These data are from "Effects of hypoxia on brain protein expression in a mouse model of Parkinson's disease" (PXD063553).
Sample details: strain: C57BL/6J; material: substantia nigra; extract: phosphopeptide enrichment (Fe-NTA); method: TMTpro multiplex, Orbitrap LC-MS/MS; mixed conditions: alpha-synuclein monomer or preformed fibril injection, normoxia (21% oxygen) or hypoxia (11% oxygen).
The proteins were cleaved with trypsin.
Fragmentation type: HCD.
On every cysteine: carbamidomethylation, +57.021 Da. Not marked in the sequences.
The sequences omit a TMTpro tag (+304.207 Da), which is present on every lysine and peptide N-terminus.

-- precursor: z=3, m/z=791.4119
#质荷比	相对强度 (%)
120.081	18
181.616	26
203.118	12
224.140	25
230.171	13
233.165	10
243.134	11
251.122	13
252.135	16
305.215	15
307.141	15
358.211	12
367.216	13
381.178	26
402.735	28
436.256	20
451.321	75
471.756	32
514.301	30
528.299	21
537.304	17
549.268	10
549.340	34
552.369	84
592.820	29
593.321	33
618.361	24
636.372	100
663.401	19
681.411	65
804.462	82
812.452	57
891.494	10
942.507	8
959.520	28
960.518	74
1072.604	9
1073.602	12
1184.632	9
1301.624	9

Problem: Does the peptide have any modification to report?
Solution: Yes, this peptide has phosphorylation on S7.

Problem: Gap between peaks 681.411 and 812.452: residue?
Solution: A gap of 131.041 fits methionine (M), residue mass 131.040.

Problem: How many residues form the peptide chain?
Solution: Its length is 15 residues.

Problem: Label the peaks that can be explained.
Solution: [(120.081, "immonium F"), (243.134, "internal LE"), (305.215, "tag ion"), (436.256, "b_1"), (451.321, "y_1"), (549.340, "b_2"), (552.369, "y_2"), (592.820, "y_7-NH3^2"), (593.321, "y_7-NH3^2 M+1"), (618.361, "b_3-H2O"), (636.372, "b_3"), (663.401, "y_3-H2O"), (681.411, "y_3"), (804.462, "b_5"), (812.452, "y_4"), (891.494, "b_6"), (959.520, "y_5"), (960.518, "b_7-H3PO4"), (1072.604, "y_6"), (1073.602, "b_8-H3PO4"), (1184.632, "y_7-NH3")]

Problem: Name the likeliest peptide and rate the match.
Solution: MLSPASS(ph)LELFMETK
Certainty: 98%
Alternatives: none

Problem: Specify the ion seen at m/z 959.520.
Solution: m/z 959.520, ion y_5, the last 5 residues (FMETK), charge 1+.

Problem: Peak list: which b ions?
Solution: b1, b2, b3, b5 and b6.

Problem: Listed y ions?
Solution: y1, y2, y3, y4, y5 and y6.